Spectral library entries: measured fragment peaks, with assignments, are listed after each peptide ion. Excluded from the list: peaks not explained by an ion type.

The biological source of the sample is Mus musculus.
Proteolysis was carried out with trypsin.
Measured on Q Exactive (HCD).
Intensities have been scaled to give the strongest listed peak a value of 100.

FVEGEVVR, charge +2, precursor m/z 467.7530
102.055 <5%> imm. E
120.081 <100%> imm. F
158.092 <2%> y1-NH3
175.119 <21%> y1
187.071 <2%> int EG
199.144 <1%> int VV
201.123 <15%> int VE-CO
219.149 <61%> a2
229.117 <6%> int VE
247.144 <12%> b2
257.161 <5%> y2-NH3
274.187 <5%> y2
286.139 <3%> int VEG
298.105 <2%> int EGE-H2O
316.112 <5%> int EGE
356.228 <2%> y3-NH3
373.255 <9%> y3
415.182 <4%> int VEGE
502.297 <1%> y4
559.319 <29%> y5
670.349 <11%> y6-H2O
688.361 <80%> y6
787.429 <13%> y7
Estimated confidence: 99%

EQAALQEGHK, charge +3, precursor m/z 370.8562
101.071 <26%> imm. Q
102.055 <37%> a1
110.072 <55%> imm. H
129.102 <100%> y1-H2O
130.086 <35%> y1-NH3
147.113 <45%> y1
240.098 <55%> b2-H2O
284.171 <14%> y2
291.139 <13%> y5-NH3^2
311.135 <37%> b3-H2O
324.130 <19%> int EGH
341.192 <23%> y3
356.191 <16%> y6^2
391.712 <11%> y7^2
470.235 <34%> y4
580.284 <20%> y5-H2O
581.271 <48%> y5-NH3
598.296 <26%> y5
711.378 <25%> y6
Estimated confidence: 99%